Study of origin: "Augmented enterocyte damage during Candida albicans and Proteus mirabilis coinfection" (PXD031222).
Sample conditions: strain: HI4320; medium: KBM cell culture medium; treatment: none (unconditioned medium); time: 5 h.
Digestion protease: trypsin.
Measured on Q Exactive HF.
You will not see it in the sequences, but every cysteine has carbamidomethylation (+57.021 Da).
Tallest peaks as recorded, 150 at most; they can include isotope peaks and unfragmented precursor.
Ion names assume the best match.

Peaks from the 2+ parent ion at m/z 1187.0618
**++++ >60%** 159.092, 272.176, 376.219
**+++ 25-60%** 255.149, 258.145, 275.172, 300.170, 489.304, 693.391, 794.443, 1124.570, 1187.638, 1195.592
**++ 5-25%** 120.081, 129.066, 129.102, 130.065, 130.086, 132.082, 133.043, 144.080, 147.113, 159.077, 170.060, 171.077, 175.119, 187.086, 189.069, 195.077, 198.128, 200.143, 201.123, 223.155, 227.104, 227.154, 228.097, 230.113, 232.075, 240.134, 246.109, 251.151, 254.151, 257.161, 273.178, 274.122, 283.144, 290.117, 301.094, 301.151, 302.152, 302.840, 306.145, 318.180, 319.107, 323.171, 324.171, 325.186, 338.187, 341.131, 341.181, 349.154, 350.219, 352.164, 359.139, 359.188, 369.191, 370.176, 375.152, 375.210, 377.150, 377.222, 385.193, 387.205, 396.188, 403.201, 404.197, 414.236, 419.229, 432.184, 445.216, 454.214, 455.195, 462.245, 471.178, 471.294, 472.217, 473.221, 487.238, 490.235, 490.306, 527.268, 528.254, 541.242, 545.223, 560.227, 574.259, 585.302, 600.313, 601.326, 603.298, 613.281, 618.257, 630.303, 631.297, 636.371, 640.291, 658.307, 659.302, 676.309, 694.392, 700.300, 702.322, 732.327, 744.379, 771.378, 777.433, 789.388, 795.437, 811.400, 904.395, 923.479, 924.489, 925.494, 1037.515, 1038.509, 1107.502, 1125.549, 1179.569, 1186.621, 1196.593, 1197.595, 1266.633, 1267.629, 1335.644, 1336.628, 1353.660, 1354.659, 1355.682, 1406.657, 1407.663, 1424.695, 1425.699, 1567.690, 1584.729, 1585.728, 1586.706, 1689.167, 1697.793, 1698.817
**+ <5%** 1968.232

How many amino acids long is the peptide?
A total of 22 residues.

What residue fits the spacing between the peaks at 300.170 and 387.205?
Here the gap is 87.035, a match for serine (S) with its residue mass of 87.032.

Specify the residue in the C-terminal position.
Residue: lysine (K).

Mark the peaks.
y(1): 147.113
y(2): 275.172
y(3): 376.219
y(4): 489.304
y(5): 636.371
y(6): 693.391
y(7): 794.443
y(8): 923.479
y(9): 1037.515
y(10): 1124.570
y(11): 1195.592
y(12): 1266.633
y(13): 1353.660
y(14): 1424.695
y(15): 1584.729
y(16): 1697.793
b(2): 300.170
b(3): 387.205
b(6): 676.309
b(7): 789.388
b(10): 1107.502
y(1)-H2O: 129.102
y(1)-NH3: 130.086
y(2)-H2O: 257.161
y(2)-NH3: 258.145
y(3)-NH3: 359.188
y(4)-H2O: 471.294
y(13)-H2O: 1335.644
y(14)-NH3: 1407.663
y(15)-NH3: 1567.690
b(3)-H2O: 369.191
b(5)-H2O: 527.268
b(6)-H2O: 658.307
b(7)-H2O: 771.378
a(2): 272.176
internal TG: 159.077
internal GM: 189.069
internal LS: 201.123
internal STG-H2O: 228.097
internal TQ: 230.113
internal CA: 232.075
internal STG: 246.109
internal LC: 274.122
internal TGM: 290.117
internal CAS-H2O: 301.094
internal ASAA: 301.151
internal GML: 302.152
internal TGF: 306.145
internal GFL: 318.180
internal CAS: 319.107
internal STGM: 377.150
internal TGML: 403.201
internal TGFL: 419.229
immonium F: 120.081
immonium C(cam): 133.043
immonium W: 159.092
a(2) iso1: 273.178
y(3) iso1: 377.222
y(4) iso1: 490.306
y(6) iso1: 694.392
y(8) iso1: 924.489
y(11) iso1: 1196.593
y(11) iso2: 1197.595
y(12) iso1: 1267.629
y(13) iso1: 1354.659
y(14) iso1: 1425.699
y(15) iso1: 1585.728

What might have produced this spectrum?
- WLSTGMLCASAASNETGFLTQK [0.99]

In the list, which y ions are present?
y1, y2, y3, y4, y5, y6, y7, y8, y9, y10, y11, y12, y13, y14, y15 and y16.

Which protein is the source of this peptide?
Formate dehydrogenase-O, major subunit (fdoG, B4F0S4, Proteus mirabilis), residues 158 to 179.

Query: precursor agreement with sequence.
By calculation the m/z is 1187.0643, which means an error of -2.1 ppm.